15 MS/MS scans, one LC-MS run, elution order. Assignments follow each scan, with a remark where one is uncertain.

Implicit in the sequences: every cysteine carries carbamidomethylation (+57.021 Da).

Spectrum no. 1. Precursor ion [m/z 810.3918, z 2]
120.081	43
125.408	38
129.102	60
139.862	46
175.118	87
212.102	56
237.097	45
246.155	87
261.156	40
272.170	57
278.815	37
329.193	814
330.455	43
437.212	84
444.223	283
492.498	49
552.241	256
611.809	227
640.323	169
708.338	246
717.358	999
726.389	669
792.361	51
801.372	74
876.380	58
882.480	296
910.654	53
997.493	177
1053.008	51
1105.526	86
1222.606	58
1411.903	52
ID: GEPGGPGADGVPGKDGPR
Conf.: high
Precursor mass error: -0.6 ppm | Bond coverage: 11 of 17 | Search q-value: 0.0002
What each peak is: 175.118 -> y1, 272.170 -> y2, 329.193 -> y3, 444.223 -> y4, 726.389 -> y7, 882.480 -> y9, 997.493 -> y10, 1222.606 -> y13, 611.809 -> y13^2, 640.323 -> y14^2, 717.358 -> y16^2, 552.241 -> b7, 876.380 -> b11-H2O, 801.372 -> precursor-H2O^2, 212.102 -> PGG internal, 437.212 -> PGGPGA internal

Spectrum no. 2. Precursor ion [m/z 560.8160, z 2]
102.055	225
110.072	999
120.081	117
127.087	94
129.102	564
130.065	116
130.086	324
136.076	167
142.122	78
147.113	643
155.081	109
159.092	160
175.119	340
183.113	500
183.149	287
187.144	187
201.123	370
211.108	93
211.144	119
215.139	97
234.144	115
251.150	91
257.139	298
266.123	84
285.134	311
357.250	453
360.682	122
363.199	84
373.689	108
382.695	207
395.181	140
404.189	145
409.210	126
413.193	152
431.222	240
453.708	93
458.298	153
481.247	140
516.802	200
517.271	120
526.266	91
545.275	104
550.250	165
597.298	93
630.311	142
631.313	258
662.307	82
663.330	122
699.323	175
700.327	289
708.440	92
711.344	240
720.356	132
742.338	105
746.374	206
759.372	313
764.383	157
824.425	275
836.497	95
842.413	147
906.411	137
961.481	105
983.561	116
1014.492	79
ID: HFQHLTPIK
Conf.: high
Precursor mass error: -1.3 ppm | Bond coverage: 8 of 8 | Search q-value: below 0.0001
What each peak is: 147.113 -> y1, 357.250 -> y3, 458.298 -> y4, 708.440 -> y6, 836.497 -> y7, 983.561 -> y8, 285.134 -> b2, 413.193 -> b3, 550.250 -> b4, 663.330 -> b5, 764.383 -> b6, 382.695 -> b6^2, 431.222 -> b7^2, 129.102 -> y1-H2O, 130.086 -> y1-NH3, 395.181 -> b3-H2O, 746.374 -> b6-H2O, 373.689 -> b6-H2O^2, 257.139 -> a2, 183.149 -> PI-CO internal, 211.144 -> PI internal, 251.150 -> HL internal, 266.123 -> QH internal, 110.072 -> imm H, 120.081 -> imm F
Further peaks fit a co-eluting peptide: ITM[+15.9949]QNLNDR/2 at m/z 560.77, with 175.119 -> y1, 215.139 -> b2, 404.189 -> y3, 517.271 -> y4, 631.313 -> y5, 759.372 -> y6, 906.411 -> y7

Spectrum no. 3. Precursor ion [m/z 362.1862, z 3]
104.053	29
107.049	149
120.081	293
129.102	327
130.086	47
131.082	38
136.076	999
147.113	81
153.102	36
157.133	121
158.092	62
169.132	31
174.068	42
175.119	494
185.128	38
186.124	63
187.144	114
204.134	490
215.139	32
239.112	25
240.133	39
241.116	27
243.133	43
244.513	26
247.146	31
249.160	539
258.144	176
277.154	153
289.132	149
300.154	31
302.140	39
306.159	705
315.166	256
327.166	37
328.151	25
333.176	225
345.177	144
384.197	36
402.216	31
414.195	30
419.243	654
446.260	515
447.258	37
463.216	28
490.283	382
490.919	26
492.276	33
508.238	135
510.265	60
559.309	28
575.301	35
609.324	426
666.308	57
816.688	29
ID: KESYSALMR
Conf.: high
Precursor mass error: -1.4 ppm | Bond coverage: 7 of 8 | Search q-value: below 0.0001
What each peak is: 175.119 -> y1, 306.159 -> y2, 419.243 -> y3, 490.283 -> y4, 258.144 -> b2, 345.177 -> b3, 508.238 -> b4, 666.308 -> b6, 158.092 -> y1-NH3, 289.132 -> y2-NH3, 402.216 -> y3-NH3, 240.133 -> b2-H2O, 241.116 -> b2-NH3, 327.166 -> b3-H2O, 328.151 -> b3-NH3, 157.133 -> AL-CO internal, 185.128 -> AL internal, 104.053 -> imm M, 136.076 -> imm Y

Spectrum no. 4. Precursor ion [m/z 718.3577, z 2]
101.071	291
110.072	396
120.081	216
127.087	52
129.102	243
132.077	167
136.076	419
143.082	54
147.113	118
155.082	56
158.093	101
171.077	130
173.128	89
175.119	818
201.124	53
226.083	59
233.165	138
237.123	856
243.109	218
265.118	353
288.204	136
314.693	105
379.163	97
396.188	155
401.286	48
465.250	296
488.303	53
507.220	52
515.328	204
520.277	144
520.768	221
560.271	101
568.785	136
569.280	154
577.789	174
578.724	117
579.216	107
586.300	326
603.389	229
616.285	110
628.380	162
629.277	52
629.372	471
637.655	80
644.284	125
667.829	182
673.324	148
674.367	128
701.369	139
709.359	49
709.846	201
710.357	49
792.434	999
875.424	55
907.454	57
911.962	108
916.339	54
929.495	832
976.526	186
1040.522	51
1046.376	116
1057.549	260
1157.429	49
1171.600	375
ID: TYNQHYNNLLR
Conf.: high
Precursor mass error: +0.3 ppm | Bond coverage: 10 of 10 | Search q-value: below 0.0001
What each peak is: 175.119 -> y1, 288.204 -> y2, 401.286 -> y3, 515.328 -> y4, 629.372 -> y5, 792.434 -> y6, 929.495 -> y7, 465.250 -> y7^2, 1057.549 -> y8, 1171.600 -> y9, 586.300 -> y9^2, 667.829 -> y10^2, 265.118 -> b2, 379.163 -> b3, 507.220 -> b4, 644.284 -> b5, 158.093 -> y1-NH3, 1040.522 -> y8-NH3, 520.768 -> y8-NH3^2, 577.789 -> y9-NH3^2, 237.123 -> a2, 616.285 -> a5, 709.359 -> precursor-H2O^2, 709.846 -> precursor-NH3^2, 243.109 -> NQ internal, 101.071 -> imm Q, 110.072 -> imm H, 136.076 -> imm Y

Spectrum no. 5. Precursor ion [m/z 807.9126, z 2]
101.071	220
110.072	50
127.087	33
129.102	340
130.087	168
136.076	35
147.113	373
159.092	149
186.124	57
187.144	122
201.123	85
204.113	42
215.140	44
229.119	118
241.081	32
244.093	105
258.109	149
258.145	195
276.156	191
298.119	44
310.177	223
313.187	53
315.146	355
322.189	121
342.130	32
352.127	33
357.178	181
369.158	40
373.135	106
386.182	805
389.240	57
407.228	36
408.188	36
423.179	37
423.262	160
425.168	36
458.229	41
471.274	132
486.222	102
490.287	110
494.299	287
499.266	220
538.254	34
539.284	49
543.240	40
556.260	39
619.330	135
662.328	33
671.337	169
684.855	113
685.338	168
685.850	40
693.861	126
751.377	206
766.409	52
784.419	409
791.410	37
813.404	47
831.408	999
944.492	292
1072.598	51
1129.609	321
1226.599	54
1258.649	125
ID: IDQEGKIPDETLEK
Conf.: high
Precursor mass error: -2.6 ppm | Bond coverage: 12 of 13 | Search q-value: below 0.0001
What each peak is: 147.113 -> y1, 276.156 -> y2, 389.240 -> y3, 490.287 -> y4, 619.330 -> y5, 831.408 -> y7, 944.492 -> y8, 1072.598 -> y9, 1129.609 -> y10, 1258.649 -> y11, 693.861 -> y12^2, 751.377 -> y13^2, 229.119 -> b2, 357.178 -> b3, 486.222 -> b4, 543.240 -> b5, 671.337 -> b6, 784.419 -> b7, 1226.599 -> b11, 129.102 -> y1-H2O, 130.087 -> y1-NH3, 258.145 -> y2-H2O, 813.404 -> y7-H2O, 684.855 -> y12-H2O^2, 685.338 -> y12-NH3^2, 766.409 -> b7-H2O, 201.123 -> a2, 458.229 -> a4, 186.124 -> GK internal, 187.144 -> TL-CO internal, 215.140 -> TL internal, 244.093 -> DQ internal, 258.109 -> QE internal, 342.130 -> PDE internal, 373.135 -> DQE internal, 556.260 -> PDETL internal, 101.071 -> imm Q

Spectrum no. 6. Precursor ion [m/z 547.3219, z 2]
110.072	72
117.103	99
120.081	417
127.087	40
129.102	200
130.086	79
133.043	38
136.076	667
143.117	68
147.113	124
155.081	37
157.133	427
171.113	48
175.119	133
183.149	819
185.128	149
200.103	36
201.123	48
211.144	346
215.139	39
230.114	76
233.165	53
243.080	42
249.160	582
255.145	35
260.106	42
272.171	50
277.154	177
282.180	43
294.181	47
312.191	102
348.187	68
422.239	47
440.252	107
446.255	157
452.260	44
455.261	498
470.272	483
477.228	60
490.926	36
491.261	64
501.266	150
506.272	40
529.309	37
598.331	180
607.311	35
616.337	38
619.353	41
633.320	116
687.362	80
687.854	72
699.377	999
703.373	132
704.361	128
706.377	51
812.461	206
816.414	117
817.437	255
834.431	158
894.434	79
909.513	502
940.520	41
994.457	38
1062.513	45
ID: ALPITQPTPR
Conf.: high
Precursor mass error: +0.1 ppm | Bond coverage: 7 of 9 | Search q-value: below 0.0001
What each peak is: 175.119 -> y1, 272.171 -> y2, 470.272 -> y4, 598.331 -> y5, 699.377 -> y6, 812.461 -> y7, 909.513 -> y8, 455.261 -> y8^2, 185.128 -> b2, 282.180 -> b3, 255.145 -> y2-NH3, 452.260 -> y4-H2O, 446.255 -> y8-H2O^2, 157.133 -> a2, 294.181 -> PIT-H2O internal, 312.191 -> PIT internal, 440.252 -> PITQ internal

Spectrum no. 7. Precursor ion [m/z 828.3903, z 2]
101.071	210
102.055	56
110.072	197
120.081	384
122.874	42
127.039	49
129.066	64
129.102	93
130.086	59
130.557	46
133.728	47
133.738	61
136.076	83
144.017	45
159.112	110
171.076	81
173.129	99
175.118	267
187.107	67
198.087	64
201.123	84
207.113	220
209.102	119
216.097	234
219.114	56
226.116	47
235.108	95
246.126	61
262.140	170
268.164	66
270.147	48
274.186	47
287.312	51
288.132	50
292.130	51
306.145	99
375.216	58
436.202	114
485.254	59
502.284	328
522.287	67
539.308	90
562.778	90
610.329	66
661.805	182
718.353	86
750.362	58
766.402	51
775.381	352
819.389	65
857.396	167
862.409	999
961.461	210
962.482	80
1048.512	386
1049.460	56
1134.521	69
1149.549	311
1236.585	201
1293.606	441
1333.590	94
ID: GASFGSTSVSGSEPVMR
Conf.: high
Precursor mass error: +2.4 ppm | Bond coverage: 12 of 16 | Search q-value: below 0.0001
What each peak is: 175.118 -> y1, 502.284 -> y4, 718.353 -> y6, 775.381 -> y7, 862.409 -> y8, 961.461 -> y9, 1048.512 -> y10, 1149.549 -> y11, 1236.585 -> y12, 1293.606 -> y13, 129.066 -> b2, 216.097 -> b3, 485.254 -> y4-NH3, 198.087 -> b3-H2O, 101.071 -> a2, 819.389 -> precursor-H2O^2, 159.112 -> SV-CO internal, 187.107 -> SV internal, 207.113 -> SF-CO internal, 235.108 -> SF internal, 288.132 -> ASF-H2O internal, 292.130 -> SFG internal, 306.145 -> ASF internal, 102.055 -> imm E, 120.081 -> imm F

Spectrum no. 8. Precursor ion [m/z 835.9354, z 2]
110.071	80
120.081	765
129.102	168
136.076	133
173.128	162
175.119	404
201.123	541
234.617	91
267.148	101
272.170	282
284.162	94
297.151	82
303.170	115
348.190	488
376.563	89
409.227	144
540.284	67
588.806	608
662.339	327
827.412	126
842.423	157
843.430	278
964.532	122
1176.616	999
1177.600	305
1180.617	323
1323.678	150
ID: SLFFPDEAINKHPR
Conf.: high
Precursor mass error: -0.8 ppm | Bond coverage: 8 of 13 | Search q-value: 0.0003
What each peak is: 175.119 -> y1, 272.170 -> y2, 409.227 -> y3, 964.532 -> y8, 540.284 -> y9^2, 1176.616 -> y10, 588.806 -> y10^2, 1323.678 -> y11, 662.339 -> y11^2, 201.123 -> b2, 348.190 -> b3, 173.128 -> a2, 827.412 -> precursor-NH3^2, 110.071 -> imm H, 120.081 -> imm F

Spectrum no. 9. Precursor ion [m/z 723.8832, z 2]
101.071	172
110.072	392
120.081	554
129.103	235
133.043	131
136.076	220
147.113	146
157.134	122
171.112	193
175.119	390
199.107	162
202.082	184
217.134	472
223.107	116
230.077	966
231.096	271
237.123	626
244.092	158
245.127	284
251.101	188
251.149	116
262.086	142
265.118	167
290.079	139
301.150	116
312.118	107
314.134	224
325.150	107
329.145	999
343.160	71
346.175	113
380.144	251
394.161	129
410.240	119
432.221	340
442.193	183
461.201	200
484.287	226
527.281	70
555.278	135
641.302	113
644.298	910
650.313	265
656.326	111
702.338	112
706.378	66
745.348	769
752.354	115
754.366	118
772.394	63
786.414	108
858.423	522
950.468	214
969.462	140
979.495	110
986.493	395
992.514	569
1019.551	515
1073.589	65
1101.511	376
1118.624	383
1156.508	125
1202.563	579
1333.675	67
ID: NDVVGTTYLHLSK
Conf.: fairly high
Precursor mass error: +0.3 ppm | Bond coverage: 5 of 12 | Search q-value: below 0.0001
What each peak is: 147.113 -> y1, 484.287 -> y4, 1019.551 -> y9, 1118.624 -> y10, 230.077 -> b2, 329.145 -> b3, 129.103 -> y1-H2O, 312.118 -> b3-NH3, 202.082 -> a2, 301.150 -> a3, 110.072 -> imm H, 136.076 -> imm Y
Further peaks fit a co-eluting peptide: FPTDQLTPDQER/2 at m/z 723.85, with 175.119 -> y1, 245.127 -> b2, 346.175 -> b3, 432.221 -> y3, 461.201 -> b4, 644.298 -> y5, 745.348 -> y6, 986.493 -> y8, 1101.511 -> y9, 1202.563 -> y10

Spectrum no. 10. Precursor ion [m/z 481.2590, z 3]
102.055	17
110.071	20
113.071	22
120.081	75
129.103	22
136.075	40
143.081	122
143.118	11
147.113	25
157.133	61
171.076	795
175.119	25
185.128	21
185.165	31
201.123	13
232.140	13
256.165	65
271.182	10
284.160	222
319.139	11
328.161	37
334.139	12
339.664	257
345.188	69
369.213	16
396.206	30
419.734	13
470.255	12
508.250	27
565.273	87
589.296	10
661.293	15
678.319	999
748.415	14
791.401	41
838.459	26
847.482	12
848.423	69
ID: ALNGFTPLHIACK
Conf.: fairly high
Precursor mass error: +0.3 ppm | Bond coverage: 4 of 12 | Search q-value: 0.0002
What each peak is: 147.113 -> y1, 838.459 -> y7, 419.734 -> y7^2, 470.255 -> y8^2, 185.128 -> b2, 129.103 -> y1-H2O, 157.133 -> a2, 110.071 -> imm H, 120.081 -> imm F

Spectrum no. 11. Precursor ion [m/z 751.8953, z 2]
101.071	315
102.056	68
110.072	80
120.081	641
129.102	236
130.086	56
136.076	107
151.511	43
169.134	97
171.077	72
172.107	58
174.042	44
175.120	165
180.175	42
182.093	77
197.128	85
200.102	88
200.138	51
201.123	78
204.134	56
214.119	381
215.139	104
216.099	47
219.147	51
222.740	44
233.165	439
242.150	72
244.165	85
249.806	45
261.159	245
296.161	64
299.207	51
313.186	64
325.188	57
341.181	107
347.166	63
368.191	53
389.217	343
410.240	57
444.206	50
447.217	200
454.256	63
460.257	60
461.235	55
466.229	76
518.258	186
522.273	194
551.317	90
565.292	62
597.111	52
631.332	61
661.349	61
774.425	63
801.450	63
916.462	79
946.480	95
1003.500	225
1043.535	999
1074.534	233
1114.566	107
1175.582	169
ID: SLTSKAEPTAGAVDR
Conf.: medium
What each peak is: 175.120 -> y1, 389.217 -> y3, 460.257 -> y4, 201.123 -> b2, 1043.535 -> b11, 522.273 -> b11^2, 1114.566 -> b12, 200.102 -> AGA internal, 102.056 -> imm E

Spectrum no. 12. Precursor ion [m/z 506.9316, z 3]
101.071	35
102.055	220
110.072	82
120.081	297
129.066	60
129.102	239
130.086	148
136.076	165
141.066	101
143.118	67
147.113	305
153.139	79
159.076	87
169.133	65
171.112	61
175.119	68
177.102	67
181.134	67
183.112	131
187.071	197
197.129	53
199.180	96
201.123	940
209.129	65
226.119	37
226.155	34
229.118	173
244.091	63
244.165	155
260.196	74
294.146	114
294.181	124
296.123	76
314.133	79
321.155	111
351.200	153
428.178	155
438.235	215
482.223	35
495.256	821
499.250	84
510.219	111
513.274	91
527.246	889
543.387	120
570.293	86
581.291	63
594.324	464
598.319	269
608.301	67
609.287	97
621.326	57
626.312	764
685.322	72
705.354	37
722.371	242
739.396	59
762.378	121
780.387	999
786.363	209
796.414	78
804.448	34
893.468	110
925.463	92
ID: VPSENVLGEVGSGFK
Conf.: high
Precursor mass error: +0.3 ppm | Bond coverage: 11 of 14 | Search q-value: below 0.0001
What each peak is: 147.113 -> y1, 294.181 -> y2, 351.200 -> y3, 438.235 -> y4, 495.256 -> y5, 594.324 -> y6, 780.387 -> y8, 893.468 -> y9, 197.129 -> b2, 527.246 -> b5, 626.312 -> b6, 739.396 -> b7, 796.414 -> b8, 925.463 -> b9, 129.102 -> y1-H2O, 130.086 -> y1-NH3, 705.354 -> y7-H2O, 762.378 -> y8-H2O, 510.219 -> b5-NH3, 608.301 -> b6-H2O, 609.287 -> b6-NH3, 722.371 -> b7-NH3, 169.133 -> a2, 499.250 -> a5, 598.319 -> a6, 143.118 -> LG-CO internal, 159.076 -> GE-CO internal, 171.112 -> LG internal, 187.071 -> GE internal, 201.123 -> EV-CO internal, 229.118 -> EV internal, 244.091 -> EN internal, 296.123 -> PSE-H2O internal, 314.133 -> PSE internal, 428.178 -> PSEN internal, 102.055 -> imm E, 120.081 -> imm F

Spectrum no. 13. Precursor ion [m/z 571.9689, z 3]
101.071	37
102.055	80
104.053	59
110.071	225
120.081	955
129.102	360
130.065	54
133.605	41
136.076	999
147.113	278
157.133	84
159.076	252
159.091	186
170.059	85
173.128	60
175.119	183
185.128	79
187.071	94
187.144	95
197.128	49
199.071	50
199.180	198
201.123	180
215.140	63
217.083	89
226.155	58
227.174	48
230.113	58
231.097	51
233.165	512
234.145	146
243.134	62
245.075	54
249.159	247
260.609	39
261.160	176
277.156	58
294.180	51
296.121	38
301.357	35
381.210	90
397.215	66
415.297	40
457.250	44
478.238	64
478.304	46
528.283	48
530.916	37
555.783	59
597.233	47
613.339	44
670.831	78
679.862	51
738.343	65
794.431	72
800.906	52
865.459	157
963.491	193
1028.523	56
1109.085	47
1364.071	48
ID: LFITEFPKPEFMSK
Conf.: high
Precursor mass error: +0.1 ppm | Bond coverage: 8 of 13 | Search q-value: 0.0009
What each peak is: 147.113 -> y1, 234.145 -> y2, 738.343 -> y6, 963.491 -> y8, 555.783 -> y9^2, 670.831 -> y11^2, 800.906 -> y13^2, 261.160 -> b2, 129.102 -> y1-H2O, 233.165 -> a2, 102.055 -> imm E, 104.053 -> imm M, 120.081 -> imm F

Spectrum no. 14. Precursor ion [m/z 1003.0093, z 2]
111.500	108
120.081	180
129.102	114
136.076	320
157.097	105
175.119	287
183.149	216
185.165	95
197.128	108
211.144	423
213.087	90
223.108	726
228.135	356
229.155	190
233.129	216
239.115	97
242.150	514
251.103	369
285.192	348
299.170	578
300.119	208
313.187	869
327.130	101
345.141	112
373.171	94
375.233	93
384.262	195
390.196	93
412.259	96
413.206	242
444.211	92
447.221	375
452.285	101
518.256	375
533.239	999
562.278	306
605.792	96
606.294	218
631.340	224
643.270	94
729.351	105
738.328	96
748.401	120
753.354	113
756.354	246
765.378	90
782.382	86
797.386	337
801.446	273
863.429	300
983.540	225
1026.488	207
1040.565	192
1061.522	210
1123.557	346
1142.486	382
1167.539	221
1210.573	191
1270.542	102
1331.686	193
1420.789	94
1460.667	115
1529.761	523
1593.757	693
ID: AIGAVPLIQGEYM[+15.9949]IPCEK
Conf.: fairly high
Precursor mass error: -1.0 ppm | Bond coverage: 6 of 17 | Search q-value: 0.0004
What each peak is: 533.239 -> y4, 1142.486 -> y9, 1270.542 -> y10, 1593.757 -> y13, 797.386 -> y13^2, 242.150 -> b3, 313.187 -> b4, 412.259 -> b5, 129.102 -> y1-H2O, 1529.761 -> y13-CH4SO, 285.192 -> a4, 384.262 -> a5, 228.135 -> GAV internal, 299.170 -> IQG internal, 452.285 -> PLIQ internal, 136.076 -> imm Y

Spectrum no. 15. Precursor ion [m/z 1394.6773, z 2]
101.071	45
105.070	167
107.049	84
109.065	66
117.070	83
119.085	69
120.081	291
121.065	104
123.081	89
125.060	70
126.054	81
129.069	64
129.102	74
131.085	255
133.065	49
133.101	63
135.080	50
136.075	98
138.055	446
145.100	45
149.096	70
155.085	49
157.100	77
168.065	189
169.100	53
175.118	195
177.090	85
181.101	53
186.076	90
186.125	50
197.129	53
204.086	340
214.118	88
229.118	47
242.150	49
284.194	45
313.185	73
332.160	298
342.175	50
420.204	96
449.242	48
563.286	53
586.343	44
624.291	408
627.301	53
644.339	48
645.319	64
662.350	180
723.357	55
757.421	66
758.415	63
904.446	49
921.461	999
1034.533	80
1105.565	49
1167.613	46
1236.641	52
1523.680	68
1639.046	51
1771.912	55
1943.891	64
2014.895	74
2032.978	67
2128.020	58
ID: TTFVNVIASGQFNEDMIPTVGFNMR
Conf.: fairly high
Precursor mass error: +1.4 ppm | Bond coverage: 10 of 24 | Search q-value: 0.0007
What each peak is: 175.118 -> y1, 420.204 -> y3, 624.291 -> y5, 723.357 -> y6, 921.461 -> y8, 1034.533 -> y9, 1523.680 -> y13, 449.242 -> b4, 563.286 -> b5, 662.350 -> b6, 904.446 -> y8-NH3, 332.160 -> b3-H2O, 644.339 -> b6-H2O, 645.319 -> b6-NH3, 757.421 -> b7-H2O, 758.415 -> b7-NH3, 186.125 -> VN-CO internal, 214.118 -> VN internal, 284.194 -> VIA internal, 313.185 -> VNV internal, 101.071 -> imm Q, 120.081 -> imm F

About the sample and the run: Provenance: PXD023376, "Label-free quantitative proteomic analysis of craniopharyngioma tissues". Biological source: Homo sapiens. Experimental condition: material: tumor tissue; clinical group: papillary craniopharyngioma. Digest: trypsin. MS2 spectra: HCD, acquired on Q Exactive Plus.